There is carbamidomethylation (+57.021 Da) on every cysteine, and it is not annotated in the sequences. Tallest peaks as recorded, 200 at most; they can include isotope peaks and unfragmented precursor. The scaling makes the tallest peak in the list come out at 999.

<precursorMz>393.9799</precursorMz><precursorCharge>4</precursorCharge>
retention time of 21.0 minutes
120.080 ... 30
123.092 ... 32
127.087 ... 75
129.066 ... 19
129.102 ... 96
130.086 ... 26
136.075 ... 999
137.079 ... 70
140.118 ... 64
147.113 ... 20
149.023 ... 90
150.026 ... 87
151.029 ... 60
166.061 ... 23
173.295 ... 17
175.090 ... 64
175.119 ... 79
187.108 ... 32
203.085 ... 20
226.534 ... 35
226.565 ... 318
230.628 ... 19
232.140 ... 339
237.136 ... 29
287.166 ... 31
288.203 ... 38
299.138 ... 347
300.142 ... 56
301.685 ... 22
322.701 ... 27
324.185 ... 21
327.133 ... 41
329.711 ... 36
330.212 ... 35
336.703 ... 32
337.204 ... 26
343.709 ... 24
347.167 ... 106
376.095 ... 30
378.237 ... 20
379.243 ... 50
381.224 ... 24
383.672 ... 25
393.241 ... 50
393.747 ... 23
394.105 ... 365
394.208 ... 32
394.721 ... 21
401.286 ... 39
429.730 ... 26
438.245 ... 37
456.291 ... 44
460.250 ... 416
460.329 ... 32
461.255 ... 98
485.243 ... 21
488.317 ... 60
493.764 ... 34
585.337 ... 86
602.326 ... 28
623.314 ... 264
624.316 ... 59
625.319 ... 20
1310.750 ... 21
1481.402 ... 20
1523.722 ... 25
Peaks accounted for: y1 = 175.12; b3(3+) = 127.09; y4 = 488.32; b3 = 379.24; y3 = 401.29; y2 = 288.20; b8(2+) = 493.76; b7(2+) = 429.73; b8-NH3(2+) = 485.24
Candidate: KIHVHNEQVSLIR - 90%
Formula: C69H117N23O19 | Monoisotopic mass: 1571.8896 Da | Precursor mass error: +0.6 ppm | Cleavages seen: 7 of 12 | Measured neutral mass: 1571.890 Da

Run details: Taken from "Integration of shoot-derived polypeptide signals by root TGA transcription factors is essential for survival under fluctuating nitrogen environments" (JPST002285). The sample was taken from Arabidopsis thaliana. The protease used was trypsin. Fragmentation: HCD; instrument: Orbitrap Exploris 480.